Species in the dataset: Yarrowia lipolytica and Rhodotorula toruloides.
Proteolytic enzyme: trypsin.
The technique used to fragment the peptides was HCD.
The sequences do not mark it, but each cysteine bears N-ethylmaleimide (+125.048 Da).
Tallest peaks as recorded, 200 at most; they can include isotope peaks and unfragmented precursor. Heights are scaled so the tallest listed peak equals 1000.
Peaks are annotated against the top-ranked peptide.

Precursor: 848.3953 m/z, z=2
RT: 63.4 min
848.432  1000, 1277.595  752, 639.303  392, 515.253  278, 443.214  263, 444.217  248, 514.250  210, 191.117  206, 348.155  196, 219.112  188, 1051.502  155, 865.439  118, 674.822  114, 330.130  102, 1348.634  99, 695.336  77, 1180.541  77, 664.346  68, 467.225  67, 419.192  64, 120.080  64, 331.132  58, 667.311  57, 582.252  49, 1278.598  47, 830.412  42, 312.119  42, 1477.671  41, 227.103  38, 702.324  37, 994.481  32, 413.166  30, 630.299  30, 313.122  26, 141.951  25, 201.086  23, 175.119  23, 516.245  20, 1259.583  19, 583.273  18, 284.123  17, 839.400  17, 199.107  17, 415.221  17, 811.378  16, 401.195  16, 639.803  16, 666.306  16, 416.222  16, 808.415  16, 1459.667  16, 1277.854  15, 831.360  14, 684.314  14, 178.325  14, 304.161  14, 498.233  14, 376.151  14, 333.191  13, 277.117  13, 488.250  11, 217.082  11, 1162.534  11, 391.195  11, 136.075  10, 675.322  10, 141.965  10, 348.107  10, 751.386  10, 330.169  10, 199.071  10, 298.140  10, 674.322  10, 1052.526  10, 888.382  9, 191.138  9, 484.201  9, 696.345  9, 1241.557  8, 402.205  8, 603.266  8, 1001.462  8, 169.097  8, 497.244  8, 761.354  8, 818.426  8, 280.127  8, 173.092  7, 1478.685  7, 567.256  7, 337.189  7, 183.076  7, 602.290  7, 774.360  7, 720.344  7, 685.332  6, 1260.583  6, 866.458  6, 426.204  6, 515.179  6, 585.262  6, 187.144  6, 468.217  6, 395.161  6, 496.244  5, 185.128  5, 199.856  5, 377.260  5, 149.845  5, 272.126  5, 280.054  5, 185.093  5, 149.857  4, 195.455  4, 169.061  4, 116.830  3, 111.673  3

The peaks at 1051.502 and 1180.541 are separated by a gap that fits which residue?
A gap of 129.039 fits glutamate (E), residue mass 129.043.

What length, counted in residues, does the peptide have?
It has 15 residues.

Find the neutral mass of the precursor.
First m/z − 1.00728, then × 2: 1694.776 Da.

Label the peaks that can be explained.
120.08: F immonium, 136.08: Y immonium, 169.10: internal AP, 173.09: internal EA-28, 175.12: y1, 183.08: internal EA-18, 191.12: a2, 199.11: internal PE-28, 201.09: internal EA, 219.11: b2, 227.10: internal PE, 277.12: internal FE, 280.13: internal EAP-18, 284.12: internal PEG, 298.14: internal EAP, 304.16: y2, 348.16: b3, 391.20: a4, 413.17: internal PEGE, 419.19: b4, 467.23: y3, 488.25: a5, 498.23: b5-18, 516.25: b5, 582.25: y4, 583.27: internal PEGEGI, 630.30: y11-18^2, 639.30: y11^2, 639.80: y11^2 isotope, 666.31: y12-17^2, 674.82: y12^2, 675.32: y12^2 isotope, 695.34: y5, 696.35: y5 isotope, 808.42: y6, 831.36: b8, 839.40: parent-18^2, 865.44: y7, 888.38: b9, 994.48: y8, 1001.46: b10, 1051.50: y9, 1162.53: y10-18, 1180.54: y10, 1259.58: y11-18, 1260.58: y11-18 isotope, 1277.60: y11, 1278.60: y11 isotope, 1348.63: y12, 1459.67: y13-18, 1477.67: y13, 1478.69: y13 isotope

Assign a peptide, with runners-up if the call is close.
AFEAPEGEGILDYER
Probability correct: 99%
Could also be: none found

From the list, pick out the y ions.
y1, y2, y3, y4, y5, y6, y7, y8, y9, y10, y11, y12 and y13.

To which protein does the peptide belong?
BY PROTMAP: gi|342319282|gb|EGU11231.1| Metallopeptidase MepB [Rhodotorula glutinis ATCC 204091] (FGENESH: predicted gene_1.795, A0A0K3C5I1, Rhodotorula toruloides), residues 850 to 864 (other genes whose proteins hold it: 2).

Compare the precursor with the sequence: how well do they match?
Calc. m/z 848.3967, error -1.6 ppm.

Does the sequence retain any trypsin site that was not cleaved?
No missed cleavages.